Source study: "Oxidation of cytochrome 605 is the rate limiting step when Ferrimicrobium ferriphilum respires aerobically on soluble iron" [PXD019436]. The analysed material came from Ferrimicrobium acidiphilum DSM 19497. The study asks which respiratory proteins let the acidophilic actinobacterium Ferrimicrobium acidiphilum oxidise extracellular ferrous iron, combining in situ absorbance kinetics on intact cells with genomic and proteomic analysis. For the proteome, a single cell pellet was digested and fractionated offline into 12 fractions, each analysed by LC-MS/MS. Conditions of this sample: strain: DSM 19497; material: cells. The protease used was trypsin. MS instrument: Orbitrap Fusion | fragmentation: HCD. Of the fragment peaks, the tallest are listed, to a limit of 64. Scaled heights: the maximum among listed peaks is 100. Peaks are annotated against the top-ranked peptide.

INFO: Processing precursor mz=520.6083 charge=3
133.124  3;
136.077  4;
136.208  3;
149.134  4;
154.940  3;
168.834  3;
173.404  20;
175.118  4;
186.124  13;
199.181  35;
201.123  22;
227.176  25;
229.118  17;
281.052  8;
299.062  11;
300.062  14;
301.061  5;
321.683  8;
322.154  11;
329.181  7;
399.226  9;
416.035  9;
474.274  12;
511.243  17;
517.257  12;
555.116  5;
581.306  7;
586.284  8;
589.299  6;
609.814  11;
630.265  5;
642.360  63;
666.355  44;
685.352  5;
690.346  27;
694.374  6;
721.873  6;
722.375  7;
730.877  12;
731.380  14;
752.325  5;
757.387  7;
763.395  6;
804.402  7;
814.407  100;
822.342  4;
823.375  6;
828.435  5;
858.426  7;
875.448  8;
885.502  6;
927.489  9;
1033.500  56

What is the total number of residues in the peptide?
A total of 14 residues.

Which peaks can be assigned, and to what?
175.118 y1, 474.274 y4, 589.299 y5, 752.325 y6, 823.375 y7, 1033.500 y9, 517.257 y9 2+, 581.306 y10 2+, 609.814 y11 2+, 666.355 y12 2+, 730.877 y13 2+, 229.118 b2, 399.226 b4, 721.873 y13-H2O 2+, 722.375 y13-NH3 2+, 201.123 a2, 731.380 y13 2+ isotope

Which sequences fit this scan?
  VELGKPIAM[Dioxidation]DEGLR (prob. 0.90)

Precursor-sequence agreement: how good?
A theoretical m/z of 520.6081 puts the error at +0.4 ppm.

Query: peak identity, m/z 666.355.
You are looking at y12 2+ at m/z 666.355, which corresponds to the last 12 residues (LGKPIAMDEGLR), charge 2+.

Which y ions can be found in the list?
y1, y4, y5, y6, y7, y9, y10, y11, y12 and y13.

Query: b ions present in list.
b2 and b4.